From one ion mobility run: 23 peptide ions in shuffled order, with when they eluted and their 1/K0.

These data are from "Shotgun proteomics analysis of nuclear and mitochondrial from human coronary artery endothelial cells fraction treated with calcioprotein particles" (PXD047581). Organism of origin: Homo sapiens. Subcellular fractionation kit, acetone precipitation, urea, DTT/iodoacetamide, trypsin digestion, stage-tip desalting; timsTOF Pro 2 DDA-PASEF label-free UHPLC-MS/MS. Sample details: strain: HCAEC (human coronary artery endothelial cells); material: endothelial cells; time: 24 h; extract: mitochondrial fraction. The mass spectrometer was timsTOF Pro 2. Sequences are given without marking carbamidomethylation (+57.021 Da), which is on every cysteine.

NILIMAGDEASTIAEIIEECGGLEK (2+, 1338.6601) RT 53.8 min; 1/K0 = 1.318
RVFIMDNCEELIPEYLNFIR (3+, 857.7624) RT 51.0 min; 1/K0 = 1.080
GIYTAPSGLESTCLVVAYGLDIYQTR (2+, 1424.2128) RT 51.1 min; 1/K0 = 1.384
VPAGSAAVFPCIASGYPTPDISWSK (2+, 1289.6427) RT 47.4 min; 1/K0 = 1.296
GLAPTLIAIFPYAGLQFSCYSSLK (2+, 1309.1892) RT 53.4 min; 1/K0 = 1.361
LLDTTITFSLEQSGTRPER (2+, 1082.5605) RT 36.9 min; 1/K0 = 1.312
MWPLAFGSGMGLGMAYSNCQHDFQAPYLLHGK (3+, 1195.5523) RT 49.4 min; 1/K0 = 1.309
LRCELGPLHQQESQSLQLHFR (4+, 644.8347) RT 27.0 min; 1/K0 = 0.890
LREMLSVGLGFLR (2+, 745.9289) RT 43.1 min; 1/K0 = 1.044
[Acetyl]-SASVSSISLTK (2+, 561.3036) RT 24.2 min; 1/K0 = 0.891
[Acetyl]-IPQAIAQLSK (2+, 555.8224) RT 45.8 min; 1/K0 = 0.893
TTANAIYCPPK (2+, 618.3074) RT 14.6 min; 1/K0 = 0.921
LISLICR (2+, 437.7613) RT 26.2 min; 1/K0 = 0.781
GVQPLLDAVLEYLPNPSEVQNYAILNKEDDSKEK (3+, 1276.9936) RT 52.5 min; 1/K0 = 1.217
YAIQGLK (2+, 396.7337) RT 16.0 min; 1/K0 = 0.743
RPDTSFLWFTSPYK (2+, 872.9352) RT 42.0 min; 1/K0 = 1.069
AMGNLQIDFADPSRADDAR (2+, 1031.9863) RT 32.5 min; 1/K0 = 1.163
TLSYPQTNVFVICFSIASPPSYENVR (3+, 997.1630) RT 51.2 min; 1/K0 = 1.039
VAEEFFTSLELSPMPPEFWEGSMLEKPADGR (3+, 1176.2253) RT 52.2 min; 1/K0 = 1.129
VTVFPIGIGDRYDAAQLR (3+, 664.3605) RT 40.0 min; 1/K0 = 0.871
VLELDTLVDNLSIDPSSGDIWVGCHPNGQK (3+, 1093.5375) RT 50.9 min; 1/K0 = 1.048
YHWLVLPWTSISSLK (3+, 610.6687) RT 49.4 min; 1/K0 = 0.807
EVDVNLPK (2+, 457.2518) RT 19.0 min; 1/K0 = 0.794